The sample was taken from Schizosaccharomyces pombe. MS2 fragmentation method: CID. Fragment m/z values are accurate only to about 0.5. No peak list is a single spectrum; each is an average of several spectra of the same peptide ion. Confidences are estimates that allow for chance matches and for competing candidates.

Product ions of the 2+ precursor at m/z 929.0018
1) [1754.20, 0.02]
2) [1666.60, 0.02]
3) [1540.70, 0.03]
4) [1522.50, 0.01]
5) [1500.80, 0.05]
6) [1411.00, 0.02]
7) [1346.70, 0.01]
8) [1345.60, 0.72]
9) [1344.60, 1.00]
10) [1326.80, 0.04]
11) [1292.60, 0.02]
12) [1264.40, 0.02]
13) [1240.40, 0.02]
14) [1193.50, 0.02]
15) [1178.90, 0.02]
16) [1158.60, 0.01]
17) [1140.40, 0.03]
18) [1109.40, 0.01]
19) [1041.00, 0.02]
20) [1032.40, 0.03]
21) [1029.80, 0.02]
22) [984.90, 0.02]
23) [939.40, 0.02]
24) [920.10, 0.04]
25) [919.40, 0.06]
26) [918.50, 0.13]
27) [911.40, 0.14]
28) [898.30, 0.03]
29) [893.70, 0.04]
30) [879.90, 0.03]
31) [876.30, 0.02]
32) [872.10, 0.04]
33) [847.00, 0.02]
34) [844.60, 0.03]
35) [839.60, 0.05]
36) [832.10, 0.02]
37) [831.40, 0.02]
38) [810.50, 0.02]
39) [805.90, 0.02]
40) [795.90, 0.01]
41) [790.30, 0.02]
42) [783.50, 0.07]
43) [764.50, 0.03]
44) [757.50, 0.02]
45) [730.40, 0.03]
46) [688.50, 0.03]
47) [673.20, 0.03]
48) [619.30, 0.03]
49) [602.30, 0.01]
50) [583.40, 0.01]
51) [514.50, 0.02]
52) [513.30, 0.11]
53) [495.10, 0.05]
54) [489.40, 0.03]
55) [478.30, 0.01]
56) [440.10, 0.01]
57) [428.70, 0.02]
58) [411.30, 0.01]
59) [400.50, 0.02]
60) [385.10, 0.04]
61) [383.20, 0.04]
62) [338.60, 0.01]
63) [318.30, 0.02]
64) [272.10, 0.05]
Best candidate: LQDGVPDTISTLQTAGIK [99%]
PTMs: none; Monoisotopic mass: 1855.9891 Da; Matched intensity: 68%; Backbone bonds with an ion: 7 of 17; From protein: Phospholipid-transporting ATPase C887.12 (SPBC887.12, O94296); Protein positions: 768-785
Annotated peaks:
1) [1754.20, 0.02] ?
2) [1666.60, 0.02] ?
3) [1540.70, 0.03] b15
4) [1522.50, 0.01] ?
5) [1500.80, 0.05] y15
6) [1411.00, 0.02] ?
7) [1346.70, 0.01] ?
8) [1345.60, 0.72] y13 iso1
9) [1344.60, 1.00] y13
10) [1326.80, 0.04] y13-18
11) [1292.60, 0.02] ?
12) [1264.40, 0.02] ?
13) [1240.40, 0.02] ?
14) [1193.50, 0.02] ?
15) [1178.90, 0.02] ?
16) [1158.60, 0.01] ?
17) [1140.40, 0.03] ?
18) [1109.40, 0.01] ?
19) [1041.00, 0.02] ?
20) [1032.40, 0.03] ?
21) [1029.80, 0.02] ?
22) [984.90, 0.02] ?
23) [939.40, 0.02] b9
24) [920.10, 0.04] parent-18^2
25) [919.40, 0.06] y9 iso1
26) [918.50, 0.13] y9
27) [911.40, 0.14] a9
28) [898.30, 0.03] ?
29) [893.70, 0.04] ?
30) [879.90, 0.03] ?
31) [876.30, 0.02] ?
32) [872.10, 0.04] ?
33) [847.00, 0.02] ?
34) [844.60, 0.03] ?
35) [839.60, 0.05] ?
36) [832.10, 0.02] ?
37) [831.40, 0.02] y8
38) [810.50, 0.02] ?
39) [805.90, 0.02] ?
40) [795.90, 0.01] ?
41) [790.30, 0.02] ?
42) [783.50, 0.07] ?
43) [764.50, 0.03] ?
44) [757.50, 0.02] ?
45) [730.40, 0.03] y7
46) [688.50, 0.03] ?
47) [673.20, 0.03] ?
48) [619.30, 0.03] ?
49) [602.30, 0.01] ?
50) [583.40, 0.01] ?
51) [514.50, 0.02] ?
52) [513.30, 0.11] b5
53) [495.10, 0.05] b5-18
54) [489.40, 0.03] y5
55) [478.30, 0.01] ?
56) [440.10, 0.01] ?
57) [428.70, 0.02] ?
58) [411.30, 0.01] ?
59) [400.50, 0.02] ?
60) [385.10, 0.04] ?
61) [383.20, 0.04] ?
62) [338.60, 0.01] ?
63) [318.30, 0.02] ?
64) [272.10, 0.05] ?